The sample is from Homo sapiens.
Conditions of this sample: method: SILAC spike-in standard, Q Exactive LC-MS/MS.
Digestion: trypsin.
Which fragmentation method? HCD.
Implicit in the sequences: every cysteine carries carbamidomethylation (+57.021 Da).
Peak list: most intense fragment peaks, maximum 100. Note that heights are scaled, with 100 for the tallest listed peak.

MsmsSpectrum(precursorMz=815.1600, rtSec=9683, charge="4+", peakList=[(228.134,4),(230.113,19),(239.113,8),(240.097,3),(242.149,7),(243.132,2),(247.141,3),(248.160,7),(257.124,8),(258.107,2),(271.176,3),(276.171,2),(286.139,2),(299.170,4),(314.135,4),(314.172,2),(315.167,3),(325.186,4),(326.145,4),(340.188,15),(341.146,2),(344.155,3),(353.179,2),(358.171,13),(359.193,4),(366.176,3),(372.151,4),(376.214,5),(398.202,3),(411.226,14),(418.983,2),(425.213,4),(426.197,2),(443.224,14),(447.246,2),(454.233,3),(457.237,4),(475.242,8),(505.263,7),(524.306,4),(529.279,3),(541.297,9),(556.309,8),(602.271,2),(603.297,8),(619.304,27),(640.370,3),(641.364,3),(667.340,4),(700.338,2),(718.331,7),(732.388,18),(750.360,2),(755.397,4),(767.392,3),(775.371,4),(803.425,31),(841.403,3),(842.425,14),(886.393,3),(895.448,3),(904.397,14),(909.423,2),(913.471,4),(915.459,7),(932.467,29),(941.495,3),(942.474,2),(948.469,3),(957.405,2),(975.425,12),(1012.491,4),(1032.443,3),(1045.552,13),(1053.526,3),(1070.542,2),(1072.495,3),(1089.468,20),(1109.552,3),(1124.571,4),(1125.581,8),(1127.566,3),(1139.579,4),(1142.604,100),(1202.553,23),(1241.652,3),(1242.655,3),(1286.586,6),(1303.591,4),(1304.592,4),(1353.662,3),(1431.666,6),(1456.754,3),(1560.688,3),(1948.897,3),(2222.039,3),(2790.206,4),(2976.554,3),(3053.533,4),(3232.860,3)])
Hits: {"HTHVQDGEAGGITQQIGATNVPLEAINEQTK with an M+1 precursor": "85%"}
Theoretical neutral mass: 3255.6120 Da | Taxon: Homo sapiens | Neutral mass: 3256.611 Da (M+1 peak) | Residues the ladder does not order: H1-T2, H3-V4, G7-E8, Q15-A18, T19-N20, T30-K31
Labelled peaks: 248.16 [y(2)], 376.21 [y(3)], 505.26 [y(4)], 619.30 [y(5)], 732.39 [y(6)], 803.43 [y(7)], 932.47 [y(8)], 1045.55 [y(9)], 1142.60 [y(10)], 1241.65 [y(11)], 1456.75 [y(13)], 913.47 [y(17)++], 239.11 [b(2)], 475.24 [b(4)], 603.30 [b(5)], 718.33 [b(6)], 904.40 [b(8)], 975.43 [b(9)], 1032.44 [b(10)], 1089.47 [b(11)], 1202.55 [b(12)], 1303.59 [b(13)], 1431.67 [b(14)], 842.43 [b(25)+++], 359.19 [y(3)-NH3], 602.27 [y(5)-NH3], 1125.58 [y(10)-NH3], 755.40 [y(14)-H2O++], 457.24 [b(4)-H2O], 886.39 [b(8)-H2O], 957.41 [b(9)-H2O], 1286.59 [b(13)-NH3], 447.25 [a(4)], 228.13 [internal VQ], 230.11 [internal TQ], 240.10 [internal EQ-H2O], 242.15 [internal QI], 243.13 [internal LE], 257.12 [internal QQ], 258.11 [internal EQ], 299.17 [internal QIG], 314.17 [internal LEA], 315.17 [internal TNV], 340.19 [internal PLE], 344.16 [internal GATN], 358.17 [internal TQQ], 372.15 [internal NEQ], 411.23 [internal PLEA], 524.31 [internal PLEAI], 1242.66 [y(11) iso1], 1304.59 [b(13) iso1]